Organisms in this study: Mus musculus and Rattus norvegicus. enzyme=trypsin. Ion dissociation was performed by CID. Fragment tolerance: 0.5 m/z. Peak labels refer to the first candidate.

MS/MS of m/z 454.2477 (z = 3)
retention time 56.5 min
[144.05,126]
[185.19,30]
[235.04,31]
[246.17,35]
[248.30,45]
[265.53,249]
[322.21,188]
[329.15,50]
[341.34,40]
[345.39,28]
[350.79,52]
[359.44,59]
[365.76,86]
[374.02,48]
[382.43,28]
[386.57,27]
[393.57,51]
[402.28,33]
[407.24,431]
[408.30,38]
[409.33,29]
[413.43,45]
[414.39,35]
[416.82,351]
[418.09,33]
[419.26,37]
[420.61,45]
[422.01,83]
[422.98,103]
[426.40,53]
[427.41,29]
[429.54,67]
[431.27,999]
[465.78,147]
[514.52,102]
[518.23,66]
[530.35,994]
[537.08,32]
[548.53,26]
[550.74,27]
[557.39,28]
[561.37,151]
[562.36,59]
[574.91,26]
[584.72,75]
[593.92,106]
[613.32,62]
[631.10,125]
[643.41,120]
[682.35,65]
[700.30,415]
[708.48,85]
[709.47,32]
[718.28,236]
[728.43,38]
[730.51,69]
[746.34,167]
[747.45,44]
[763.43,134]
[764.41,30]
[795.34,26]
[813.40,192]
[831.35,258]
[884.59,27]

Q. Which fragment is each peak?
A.
ion	m/z
y2+ +VK	246.17
y4+ +GQ	431.27
y5+ +V	530.35
y6+ +I	643.41
y6++	322.21
y7+ +S	730.51
y7++	365.76
y11++	593.92
b5+	518.23
b7+ +LS	718.28
b8+ +I	831.35
b9++ +V	465.78
b6-H2O+	613.32
b7-H2O+	700.30
b8-H2O+	813.40
b8-H2O++	407.24

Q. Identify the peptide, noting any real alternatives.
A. SSLDDLSIVGQVK
Posterior probability: 0.99

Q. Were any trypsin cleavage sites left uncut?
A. Missed cleavages: none.

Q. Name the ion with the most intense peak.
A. That's y4+ at m/z 431.27, in other words the last 4 residues (GQVK), charge 1+.

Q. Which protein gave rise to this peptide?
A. Monoacylglycerol lipase ABHD6 (Abhd6, Q8R2Y0, Mus musculus), residues 114 to 126 (not unique: other genes encoding it, 1).